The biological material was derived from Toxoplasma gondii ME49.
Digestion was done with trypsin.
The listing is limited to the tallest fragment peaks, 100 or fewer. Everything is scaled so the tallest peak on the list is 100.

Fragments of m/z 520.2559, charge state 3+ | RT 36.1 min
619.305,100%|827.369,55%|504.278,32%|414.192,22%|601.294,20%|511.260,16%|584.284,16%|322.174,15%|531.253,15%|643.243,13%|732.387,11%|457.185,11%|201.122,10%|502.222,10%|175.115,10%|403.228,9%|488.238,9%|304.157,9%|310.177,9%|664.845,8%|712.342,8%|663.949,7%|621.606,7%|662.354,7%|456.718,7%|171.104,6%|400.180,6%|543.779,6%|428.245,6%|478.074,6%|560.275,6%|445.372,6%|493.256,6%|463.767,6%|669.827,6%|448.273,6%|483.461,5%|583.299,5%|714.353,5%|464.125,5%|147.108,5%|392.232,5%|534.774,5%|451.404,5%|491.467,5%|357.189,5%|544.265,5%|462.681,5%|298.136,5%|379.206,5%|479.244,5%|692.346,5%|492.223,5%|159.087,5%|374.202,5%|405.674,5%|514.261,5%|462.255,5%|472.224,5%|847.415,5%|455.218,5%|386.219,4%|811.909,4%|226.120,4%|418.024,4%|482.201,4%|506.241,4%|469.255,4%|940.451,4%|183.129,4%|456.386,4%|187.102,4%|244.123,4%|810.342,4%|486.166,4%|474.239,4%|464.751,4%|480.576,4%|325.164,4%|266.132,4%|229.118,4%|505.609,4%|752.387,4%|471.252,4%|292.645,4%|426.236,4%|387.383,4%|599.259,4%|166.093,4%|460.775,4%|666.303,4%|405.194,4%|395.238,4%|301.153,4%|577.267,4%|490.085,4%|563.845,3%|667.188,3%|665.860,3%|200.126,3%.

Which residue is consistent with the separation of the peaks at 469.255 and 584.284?
Delta = 115.029; match: aspartate (D) (residue mass 115.027).

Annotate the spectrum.
y3 +VER (403.23), y4 +T (504.28), y5 +D (619.31), y6 +I (732.39), y7 +D (847.42), y8++ +Q (488.24), b4 (469.26), b5 +D (584.28), b5++ (292.65), b6 +Q (712.34), b7 +D (827.37), b7++ (414.19), b8 +I (940.45), y5-H2O (601.29), y5-H2O++ (301.15), b7-NH3 (810.34), b7-NH3++ (405.67), int(TV) (201.12), int(DI) (229.12)

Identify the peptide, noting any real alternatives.
LAHFDQDIDTVER
Est. probability: 99%

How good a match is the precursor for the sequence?
The calculated m/z is 520.2547, so the error is +2.3 ppm.

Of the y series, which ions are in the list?
y3, y4, y5, y6, y7 and y8.

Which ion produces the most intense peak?
The peak at m/z 619.305 comes from y5, that is, the last 5 residues (DTVER), charge 1+.